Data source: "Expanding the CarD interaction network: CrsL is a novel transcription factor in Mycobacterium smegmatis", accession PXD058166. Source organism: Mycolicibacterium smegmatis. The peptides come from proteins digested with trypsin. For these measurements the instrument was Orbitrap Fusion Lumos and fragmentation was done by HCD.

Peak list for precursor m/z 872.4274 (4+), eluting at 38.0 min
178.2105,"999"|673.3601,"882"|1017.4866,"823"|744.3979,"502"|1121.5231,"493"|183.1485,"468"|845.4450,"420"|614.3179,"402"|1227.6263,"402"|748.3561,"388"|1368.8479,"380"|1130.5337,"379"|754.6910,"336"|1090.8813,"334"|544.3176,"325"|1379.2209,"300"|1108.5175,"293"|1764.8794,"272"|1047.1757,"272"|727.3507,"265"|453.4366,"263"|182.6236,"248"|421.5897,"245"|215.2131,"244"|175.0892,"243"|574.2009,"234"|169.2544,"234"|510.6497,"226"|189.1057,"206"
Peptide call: AMETAGLDPKDIDHVNAHATATPIGDTAEANALR 0.60
Precursor neutral mass: 3485.680 Da
Identified fragments:
m/z 175.0892: a2
m/z 544.3176: y5
m/z 614.3179: y12++
m/z 673.3601: y6
m/z 744.3979: y7
m/z 845.4450: y8
m/z 1017.4866: y10
m/z 1121.5231: b22-H2O++
m/z 1130.5337: b22++
m/z 1227.6263: y12